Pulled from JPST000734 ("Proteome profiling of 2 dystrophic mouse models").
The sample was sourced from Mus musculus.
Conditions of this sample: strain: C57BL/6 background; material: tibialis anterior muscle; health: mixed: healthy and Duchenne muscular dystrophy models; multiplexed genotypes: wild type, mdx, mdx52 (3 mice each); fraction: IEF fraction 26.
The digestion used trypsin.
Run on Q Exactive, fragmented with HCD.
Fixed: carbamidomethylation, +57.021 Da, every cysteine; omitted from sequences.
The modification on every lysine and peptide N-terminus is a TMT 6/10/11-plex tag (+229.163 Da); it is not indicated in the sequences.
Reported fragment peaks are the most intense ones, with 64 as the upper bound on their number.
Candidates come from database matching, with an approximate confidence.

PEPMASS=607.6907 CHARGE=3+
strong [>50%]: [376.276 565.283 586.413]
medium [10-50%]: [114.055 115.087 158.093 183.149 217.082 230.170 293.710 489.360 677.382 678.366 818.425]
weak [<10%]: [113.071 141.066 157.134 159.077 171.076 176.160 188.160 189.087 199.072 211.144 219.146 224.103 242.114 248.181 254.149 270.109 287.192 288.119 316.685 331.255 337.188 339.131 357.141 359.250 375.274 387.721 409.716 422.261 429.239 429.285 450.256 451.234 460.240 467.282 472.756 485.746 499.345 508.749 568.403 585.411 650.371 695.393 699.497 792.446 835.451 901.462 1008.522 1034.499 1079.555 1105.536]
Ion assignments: 376.276 y1+ +K; 489.360 y2+ +I; 586.413 y3+ +P; 293.710 y3++; 699.497 y4+ +I; 287.192 b1+ +G; 450.256 b2+ +Y; 565.283 b3+ +D; 678.366 b4+ +L; 835.451 b5+ +R(cit); 359.250 y1-NH3+; 568.403 y3-H2O+; 818.425 b5-NH3+; 409.716 b5-NH3++; 460.240 b6-NH3++; 1034.499 b7-NH3+; 1105.536 b8-NH3+; 422.261 a2+; 650.371 a4+; 183.149 internal IP-CO; 189.087 internal TD-CO; 199.072 internal TD-H2O; 211.144 internal IP; 217.082 internal TD; 270.109 internal TDA-H2O; 288.119 internal TDA; 230.170 whole tag
Rank 1: GYDLR(cit)TDAIPIK
Conf.: 0.90
Modifications: citrullination on R5 | Calculated monoisotopic mass: 1820.0449 Da | Precursor error: +2.9 ppm | Intensity explained: 73% | Bond coverage: 9 of 11 | Protein match: Nebulin (Neb, A0A571BF58) | Residues: 2034-2045 | Taxon: Mus musculus | Neutral mass: 1820.050 Da | Stretches of unproven order: T6-A8